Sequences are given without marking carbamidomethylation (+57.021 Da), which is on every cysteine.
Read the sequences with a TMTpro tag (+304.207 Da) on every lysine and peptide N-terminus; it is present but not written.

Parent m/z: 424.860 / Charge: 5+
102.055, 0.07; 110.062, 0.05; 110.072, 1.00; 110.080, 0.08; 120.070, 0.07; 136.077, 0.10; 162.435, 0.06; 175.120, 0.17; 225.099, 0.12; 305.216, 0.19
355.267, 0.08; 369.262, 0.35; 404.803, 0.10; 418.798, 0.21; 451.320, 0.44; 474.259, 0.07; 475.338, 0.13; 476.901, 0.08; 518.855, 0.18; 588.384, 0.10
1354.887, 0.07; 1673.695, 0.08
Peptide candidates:
#1 KVLSHTEEHK (confidence 0.99)
Modifications: only the fixed ones; Chemical formula: C76[13C]21H161N19[15N]6O26; Theoretical neutral mass: 2119.2571 Da; Share of listed intensity explained: 75%; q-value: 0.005; From protein: Very-long-chain (3R)-3-hydroxyacyl-CoA dehydratase 2 (Hacd2, Q9D3B1); Location: 242-251; Species: Mus musculus; Precursor neutral mass: 2119.264 Da; Residues the ladder does not order: T6-E8
Assigned peaks: 102.055 [imm E] | 110.072 [imm H] | 225.099 [int(SH)] | 305.216 [tag ion] | 369.262 [b1 2+] | 418.798 [b2 2+] | 451.320 [y1] | 474.259 [y5 2+] | 475.338 [b3 2+] | 518.855 [b4 2+] | 588.384 [y2]

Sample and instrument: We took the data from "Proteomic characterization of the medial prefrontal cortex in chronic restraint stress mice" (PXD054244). The sample was prepared from Mus musculus. Proteins were proteolysed with trypsin. The data come from Orbitrap Fusion Lumos.